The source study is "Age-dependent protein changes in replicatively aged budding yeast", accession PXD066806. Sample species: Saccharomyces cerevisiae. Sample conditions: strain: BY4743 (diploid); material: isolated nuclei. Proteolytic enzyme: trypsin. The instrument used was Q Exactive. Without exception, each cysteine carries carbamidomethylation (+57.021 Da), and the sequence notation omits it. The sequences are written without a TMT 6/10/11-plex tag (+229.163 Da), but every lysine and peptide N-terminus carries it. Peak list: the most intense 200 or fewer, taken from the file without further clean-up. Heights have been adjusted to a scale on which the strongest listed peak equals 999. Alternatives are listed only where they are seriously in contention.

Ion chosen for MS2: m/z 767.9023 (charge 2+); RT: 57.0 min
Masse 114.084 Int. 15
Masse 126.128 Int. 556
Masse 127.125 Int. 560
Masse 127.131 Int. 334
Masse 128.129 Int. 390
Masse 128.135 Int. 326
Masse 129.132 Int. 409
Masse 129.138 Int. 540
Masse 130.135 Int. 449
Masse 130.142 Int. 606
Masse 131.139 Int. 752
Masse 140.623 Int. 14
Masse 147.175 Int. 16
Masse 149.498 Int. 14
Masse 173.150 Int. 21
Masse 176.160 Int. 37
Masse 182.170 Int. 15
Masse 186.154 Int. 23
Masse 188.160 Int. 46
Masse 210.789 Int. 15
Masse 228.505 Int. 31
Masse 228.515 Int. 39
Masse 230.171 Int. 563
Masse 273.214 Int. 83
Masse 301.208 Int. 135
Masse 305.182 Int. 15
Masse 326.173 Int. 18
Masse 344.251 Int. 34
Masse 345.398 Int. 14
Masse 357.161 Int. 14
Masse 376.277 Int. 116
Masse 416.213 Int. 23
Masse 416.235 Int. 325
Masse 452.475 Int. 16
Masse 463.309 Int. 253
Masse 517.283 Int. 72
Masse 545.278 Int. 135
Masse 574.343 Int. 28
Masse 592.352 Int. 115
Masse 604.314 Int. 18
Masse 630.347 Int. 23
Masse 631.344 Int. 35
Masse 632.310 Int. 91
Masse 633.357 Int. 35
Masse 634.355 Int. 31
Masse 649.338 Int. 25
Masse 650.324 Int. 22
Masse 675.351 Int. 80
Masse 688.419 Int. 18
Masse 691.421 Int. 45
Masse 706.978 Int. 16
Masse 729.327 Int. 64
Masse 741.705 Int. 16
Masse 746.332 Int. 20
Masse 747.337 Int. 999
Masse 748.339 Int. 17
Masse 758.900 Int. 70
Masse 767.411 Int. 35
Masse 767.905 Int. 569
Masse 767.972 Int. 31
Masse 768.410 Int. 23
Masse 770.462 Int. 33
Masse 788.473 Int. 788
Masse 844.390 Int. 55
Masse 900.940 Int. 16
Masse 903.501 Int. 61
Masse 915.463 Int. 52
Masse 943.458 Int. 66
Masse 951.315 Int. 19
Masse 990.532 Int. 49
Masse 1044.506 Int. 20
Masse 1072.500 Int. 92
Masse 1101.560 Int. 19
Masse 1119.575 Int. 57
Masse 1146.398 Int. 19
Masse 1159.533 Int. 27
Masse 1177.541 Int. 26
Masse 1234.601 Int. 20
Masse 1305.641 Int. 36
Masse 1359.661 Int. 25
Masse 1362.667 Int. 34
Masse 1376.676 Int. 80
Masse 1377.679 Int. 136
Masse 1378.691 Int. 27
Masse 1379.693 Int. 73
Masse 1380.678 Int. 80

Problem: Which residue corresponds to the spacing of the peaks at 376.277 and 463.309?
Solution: gap=87.032; residue=serine (S); residue mass=87.032

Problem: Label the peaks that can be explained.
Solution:
376.28: y1
463.31: y2
592.35: y3
691.42: y4
788.47: y5
903.50: y6
990.53: y7
1119.58: y8
1234.60: y9
301.21: b1
416.24: b2
545.28: b3
632.31: b4
747.34: b5
844.39: b6
943.46: b7
1072.50: b8
1159.53: b9
574.34: y3-H2O
770.46: y5-H2O
1101.56: y8-H2O
729.33: b5-H2O
273.21: a1
517.28: a3
604.31: a4
915.46: a7
1044.51: a8
758.90: precursor-H2O^2
767.91: precursor^2
326.17: int. PVE
230.17: intact tag
126.13: reporter ion
127.13: reporter ion
127.13: reporter ion
128.13: reporter ion
128.14: reporter ion
129.13: reporter ion
129.14: reporter ion
130.14: reporter ion
130.14: reporter ion
131.14: reporter ion
748.34: b5+i
768.41: precursor^2+i

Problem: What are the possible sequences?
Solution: ADESDPVESK [99%]